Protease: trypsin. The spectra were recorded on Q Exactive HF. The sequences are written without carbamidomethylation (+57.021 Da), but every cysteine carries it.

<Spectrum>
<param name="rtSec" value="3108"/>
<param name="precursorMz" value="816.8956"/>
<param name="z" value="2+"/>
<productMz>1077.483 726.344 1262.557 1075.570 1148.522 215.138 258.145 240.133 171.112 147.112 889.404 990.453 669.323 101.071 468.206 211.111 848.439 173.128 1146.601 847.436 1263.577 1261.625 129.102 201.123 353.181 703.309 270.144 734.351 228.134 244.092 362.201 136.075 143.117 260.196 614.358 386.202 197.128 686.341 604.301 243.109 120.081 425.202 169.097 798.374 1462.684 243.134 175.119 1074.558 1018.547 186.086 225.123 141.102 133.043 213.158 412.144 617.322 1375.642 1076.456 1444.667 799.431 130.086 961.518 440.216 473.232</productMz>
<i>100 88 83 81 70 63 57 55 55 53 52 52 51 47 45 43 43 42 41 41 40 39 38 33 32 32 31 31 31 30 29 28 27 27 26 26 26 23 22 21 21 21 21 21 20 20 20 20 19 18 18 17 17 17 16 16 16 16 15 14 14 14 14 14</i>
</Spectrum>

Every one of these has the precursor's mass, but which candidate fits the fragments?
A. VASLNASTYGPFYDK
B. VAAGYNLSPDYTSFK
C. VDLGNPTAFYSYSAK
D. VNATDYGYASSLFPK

(A)

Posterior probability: 99%
Peak assignments:
mz,ion
1077.483,y9
726.344,y6
1262.557,y11
1148.522,y10
258.145,b3
240.133,b3-H2O
171.112,b2
147.112,y1
889.404,y7
990.453,y8
669.323,y5
173.128,int. SL-CO
129.102,y1-H2O
201.123,int. SL
228.134,int. LN
136.075,imm(Y)
143.117,a2
386.202,int. ASLN
120.081,imm(F)
425.202,y3
1462.684,y13
186.086,int. NA
1375.642,y12
1444.667,y13-H2O
130.086,y1-NH3